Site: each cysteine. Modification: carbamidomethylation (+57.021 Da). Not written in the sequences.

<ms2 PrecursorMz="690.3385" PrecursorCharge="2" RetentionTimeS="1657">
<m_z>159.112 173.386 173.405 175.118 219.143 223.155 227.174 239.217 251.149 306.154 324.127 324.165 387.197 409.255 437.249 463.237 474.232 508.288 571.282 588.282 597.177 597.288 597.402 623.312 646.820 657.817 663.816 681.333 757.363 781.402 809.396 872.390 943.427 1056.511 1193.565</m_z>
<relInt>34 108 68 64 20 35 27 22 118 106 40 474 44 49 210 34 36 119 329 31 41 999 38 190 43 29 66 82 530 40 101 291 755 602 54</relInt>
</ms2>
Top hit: SVHLADWPSPDR (0.99)
Formula: C61H90N18O19 | Backbone bonds with an ion: 10 of 11 | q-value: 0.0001 | From protein: Isoleucine--tRNA ligase (ileS, A0A0D8FWJ5) | Taxon: Ferrimicrobium acidiphilum | Observed mass: 1378.662 Da
Labelled peaks: 597.29 = y10++ | 943.43 = y8 | 1056.51 = y9 | 757.36 = y6 | 324.17 = b3 | 571.28 = y5 | 872.39 = y7 | 437.25 = b4 | 623.31 = b6 | 508.29 = b5 | 251.15 = internal-HL | 306.15 = b3-H2O | 809.40 = b7 | 681.33 = parent-H2O++ | 175.12 = y1 | 1193.57 = y10 | 409.26 = a4 | 387.20 = y3 | 646.82 = y11++ | 781.40 = a7 | 474.23 = y4 | 223.16 = internal-HL-CO | 159.11 = a2 | 588.28 = y10-H2O++

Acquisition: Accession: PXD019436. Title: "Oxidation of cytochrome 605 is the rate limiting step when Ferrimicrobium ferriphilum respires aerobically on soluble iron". Sample species: Ferrimicrobium acidiphilum DSM 19497. Sample details: run type: fraction series; strain: DSM 19497; material: cells; fraction: basic reverse phase fraction 08. The digestion used trypsin. MS/MS on Orbitrap Fusion, fragmentation by HCD.